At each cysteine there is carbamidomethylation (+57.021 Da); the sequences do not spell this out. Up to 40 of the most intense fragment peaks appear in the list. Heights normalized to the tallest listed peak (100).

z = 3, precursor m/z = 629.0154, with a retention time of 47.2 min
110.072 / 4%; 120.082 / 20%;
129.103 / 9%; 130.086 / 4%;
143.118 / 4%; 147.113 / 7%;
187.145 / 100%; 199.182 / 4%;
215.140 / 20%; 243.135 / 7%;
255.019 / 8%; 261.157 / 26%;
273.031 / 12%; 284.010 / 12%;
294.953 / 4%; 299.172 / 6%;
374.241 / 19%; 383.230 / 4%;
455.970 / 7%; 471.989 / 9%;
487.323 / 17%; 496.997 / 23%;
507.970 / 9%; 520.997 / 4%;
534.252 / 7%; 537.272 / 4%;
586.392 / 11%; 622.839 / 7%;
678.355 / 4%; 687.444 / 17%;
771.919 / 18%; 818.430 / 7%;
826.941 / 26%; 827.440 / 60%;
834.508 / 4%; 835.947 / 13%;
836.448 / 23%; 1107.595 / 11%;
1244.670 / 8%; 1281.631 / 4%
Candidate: TLQK(+42.01)QHGDTFTVLLGGK (prob. 0.95)
Modifications: acetylation on K4 | Chemical formula: C84H137N23O26 | Monoisotopic mass: 1884.0105 Da | Bond coverage: 11 of 16 | From protein: Cytochrome P450 7B1 (CYP7B1, O75881) | Precursor neutral mass: 1884.024 Da | Order taken from the database: T1-L2, K4-Q5, G7-T9
Peak assignments:
110.072 / 4% = immonium H; 120.082 / 20% = immonium F;
129.103 / 9% = y1-H2O; 130.086 / 4% = y1-NH3;
143.118 / 4% = immonium K(ac); 147.113 / 7% = y1;
187.145 / 100% = a2; 199.182 / 4% = ?;
215.140 / 20% = b2; 243.135 / 7% = ?;
255.019 / 8% = ?; 261.157 / 26% = y3;
273.031 / 12% = ?; 284.010 / 12% = ?;
294.953 / 4% = ?; 299.172 / 6% = QK(+42.01) internal;
374.241 / 19% = y4; 383.230 / 4% = ?;
455.970 / 7% = ?; 471.989 / 9% = ?;
487.323 / 17% = y5; 496.997 / 23% = ?;
507.970 / 9% = ?; 520.997 / 4% = ?;
534.252 / 7% = ?; 537.272 / 4% = ?;
586.392 / 11% = y6; 622.839 / 7% = y12++;
678.355 / 4% = y13-NH3++; 687.444 / 17% = y7;
771.919 / 18% = y14++; 818.430 / 7% = b7-NH3;
826.941 / 26% = y15-H2O++; 827.440 / 60% = y15-NH3++;
834.508 / 4% = y8; 835.947 / 13% = y15++;
836.448 / 23% = y15++ isotope; 1107.595 / 11% = y11;
1244.670 / 8% = y12; 1281.631 / 4% = b11-H2O

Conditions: The sample was prepared from Homo sapiens. Peptides were produced with trypsin as the protease. Fragmentation: HCD.